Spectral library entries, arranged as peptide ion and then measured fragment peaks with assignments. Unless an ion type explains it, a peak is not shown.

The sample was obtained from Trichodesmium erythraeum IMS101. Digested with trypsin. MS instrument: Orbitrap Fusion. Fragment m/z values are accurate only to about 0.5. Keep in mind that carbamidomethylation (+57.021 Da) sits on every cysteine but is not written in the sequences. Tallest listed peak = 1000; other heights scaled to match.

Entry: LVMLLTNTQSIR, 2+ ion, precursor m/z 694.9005
{175.03, 118} "y1+";
{185.11, 440} "a2+";
{213.14, 502} "b2+";
{288.12, 63} "y2+";
{326.11, 67} "b3-H2O+";
{344.10, 328} "b3+";
{358.08, 163} "y3-NH3+";
{375.22, 92} "y3+";
{457.25, 78} "b4+";
{503.25, 107} "y4+";
{570.16, 60} "b5+";
{587.23, 105} "y5-NH3+";
{604.24, 124} "y5+";
{718.29, 321} "y6+";
{719.29, 147} "y6+ isotope";
{802.36, 113} "y7-NH3+";
{819.27, 1000} "y7+";
{820.30, 333} "y7+ isotope";
{914.46, 103} "y8-H2O+";
{915.40, 147} "y8-NH3+";
{932.41, 727} "y8+";
{933.42, 387} "y8+ isotope";
{1045.48, 454} "y9+";
{1046.48, 228} "y9+ isotope";
{1176.54, 398} "y10+";
{1177.55, 260} "y10+ isotope"
Match confidence: confident, 99%

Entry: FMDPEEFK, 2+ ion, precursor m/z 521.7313
{128.96, 216} "y1-H2O+";
{147.04, 183} "y1+";
{251.07, 496} "a2+";
{294.12, 237} "y2+";
{405.14, 183} "y3-H2O+";
{423.10, 143} "y3+";
{552.15, 161} "y4+";
{649.20, 1000} "y5+";
{650.21, 241} "y5+ isotope";
{764.25, 309} "y6+";
{895.30, 168} "y7+"
Match confidence: confident, 99%

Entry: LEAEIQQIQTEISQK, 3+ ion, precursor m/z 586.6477
{147.05, 649} "y1+";
{215.09, 803} "a2+";
{362.07, 618} "y3+";
{443.17, 677} "b4+";
{475.16, 674} "y4+";
{604.19, 1000} "y5+";
{684.31, 731} "b6+";
{699.30, 643} "b12++";
{705.30, 975} "y6+";
{723.29, 640} "y12++";
{742.63, 595} "b13++";
{812.33, 957} "b7+"
Match confidence: confident, 99%

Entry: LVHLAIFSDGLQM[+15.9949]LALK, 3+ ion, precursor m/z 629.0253
{146.96, 556} "y1+";
{184.98, 245} "a2+";
{260.06, 616} "y2+";
{331.17, 635} "y3+";
{350.10, 791} "b3+";
{445.10, 275} "y8++ or b4-H2O+";
{463.14, 290} "b4+";
{534.22, 1000} "b5+";
{591.23, 518} "y5+";
{619.37, 258} "a6+";
{647.26, 863} "b6+";
{719.30, 581} "y6+";
{768.26, 269} "y14++";
{794.45, 445} "b7+";
{1053.47, 612} "b10+";
{1091.39, 253} "y10+"
Match confidence: confident, 99%